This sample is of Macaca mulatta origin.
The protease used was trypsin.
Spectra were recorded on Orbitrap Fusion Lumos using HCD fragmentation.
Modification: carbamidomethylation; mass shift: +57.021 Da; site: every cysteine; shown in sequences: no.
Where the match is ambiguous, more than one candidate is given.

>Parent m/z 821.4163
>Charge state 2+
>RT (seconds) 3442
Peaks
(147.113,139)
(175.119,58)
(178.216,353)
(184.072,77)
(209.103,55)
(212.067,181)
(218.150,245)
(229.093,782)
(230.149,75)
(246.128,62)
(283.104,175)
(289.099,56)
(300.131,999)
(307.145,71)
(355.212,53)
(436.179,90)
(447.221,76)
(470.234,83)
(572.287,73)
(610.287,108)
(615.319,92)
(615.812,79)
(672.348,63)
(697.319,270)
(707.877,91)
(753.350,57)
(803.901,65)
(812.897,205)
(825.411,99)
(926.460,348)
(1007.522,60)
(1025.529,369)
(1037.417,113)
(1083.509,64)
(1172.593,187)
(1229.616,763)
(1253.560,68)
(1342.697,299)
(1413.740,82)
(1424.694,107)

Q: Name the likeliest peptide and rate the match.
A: NNALGFVTKSYNDAK
Chance of being right: 0.99

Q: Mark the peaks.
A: 147.11 is y1; 212.07 is b2-NH3; 218.15 is y2; 229.09 is b2; 230.15 is int TK; 283.10 is b3-NH3; 300.13 is b3; 447.22 is y4; 470.23 is b5; 610.29 is y5; 615.32 is y11^2+; 697.32 is y6; 812.90 is p-NH3^2+; 825.41 is y7; 926.46 is y8; 1007.52 is y9-H2O; 1025.53 is y9; 1172.59 is y10; 1229.62 is y11; 1342.70 is y12; 1413.74 is y13; 1424.69 is b13

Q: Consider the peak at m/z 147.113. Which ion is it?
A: The peak at m/z 147.113 comes from y1, that is, the last residue (K), charge 1+.

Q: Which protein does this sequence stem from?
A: Apolipoprotein B-100 (APOB, F7CEU1), residues 3209 to 3223 (other genes whose proteins hold it: 1).

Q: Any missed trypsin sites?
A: Missed cleavages: 1; C-terminal to K9.